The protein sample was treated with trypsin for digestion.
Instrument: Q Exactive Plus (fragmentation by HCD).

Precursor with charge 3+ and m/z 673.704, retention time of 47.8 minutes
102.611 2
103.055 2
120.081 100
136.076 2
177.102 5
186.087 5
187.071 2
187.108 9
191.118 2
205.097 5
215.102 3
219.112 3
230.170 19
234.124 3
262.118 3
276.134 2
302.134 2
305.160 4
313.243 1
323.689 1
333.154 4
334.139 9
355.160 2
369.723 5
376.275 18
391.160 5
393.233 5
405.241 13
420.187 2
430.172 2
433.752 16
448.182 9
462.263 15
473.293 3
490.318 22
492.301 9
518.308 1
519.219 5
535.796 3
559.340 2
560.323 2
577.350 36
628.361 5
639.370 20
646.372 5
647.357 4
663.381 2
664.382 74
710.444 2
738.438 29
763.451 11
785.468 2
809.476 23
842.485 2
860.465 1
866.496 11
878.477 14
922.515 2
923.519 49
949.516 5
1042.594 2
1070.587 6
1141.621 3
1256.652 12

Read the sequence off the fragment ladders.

The precursor sits at m/z 673.704 with charge 3+, so the neutral mass is 2018.090 Da.

Starting from water plus a proton (19.018), the y series reads from the C-terminus:
y1 376.275: +357.257 = K(+229.16)
y2 490.318: +114.043 = N
y3 577.350: +87.032 = S
y4 664.382: +87.032 = S
y5 763.451: +99.069 = V
y6 878.477: +115.026 = D
y7 949.516: +71.039 = A
Last y -> MH+ (whole peptide): 1069.58 = a gap of unknown composition

In the b series, reading runs from the N-terminus and begins at a proton (1.007):
b1 393.233: +392.226 = Y with the terminal +229.16
b2 492.301: +99.068 = V
b3 639.370: +147.069 = F
b4 738.438: +99.068 = V
b5 809.476: +71.038 = A
b6 866.496: +57.020 = G
b7 923.519: +57.023 = G
b8 1070.587: +147.068 = F
b9 1141.621: +71.034 = A
b10 1256.652: +115.031 = D

The match is the peptide [+229.1629]-YVFVAGGFADVSSNK[+229.1629]. Its calculated mass is 2018.088 Da.

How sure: 0.99
Interpreted peaks: 120.081 = imm. F; 136.076 = imm. Y; 177.102 = internal-GF-CO; 186.087 = internal-AGG; 187.071 = internal-AD; 187.108 = internal-VS; 191.118 = internal-FA-CO; 205.097 = internal-GF; 215.102 = internal-DV; 219.112 = internal-FA; 230.170 = intact tag; 262.118 = internal-GGF; 276.134 = internal-GFA; 302.134 = internal-DVS; 323.689 = y4-H2O 2+; 333.154 = internal-AGGF; 334.139 = internal-FAD; 376.275 = y1; 391.160 = internal-GFAD; 393.233 = b1; 473.293 = y2-NH3; 490.318 = y2; 492.301 = b2; 559.340 = y3-H2O; 560.323 = y3-NH3; 577.350 = y3; 639.370 = b3; 646.372 = y4-H2O; 647.357 = y4-NH3; 664.382 = y4; 710.444 = a4; 738.438 = b4; 763.451 = y5; 809.476 = b5; 860.465 = y6-H2O; 866.496 = b6; 878.477 = y6; 923.519 = b7; 949.516 = y7; 1042.594 = a8; 1070.587 = b8; 1141.621 = b9; 1256.652 = b10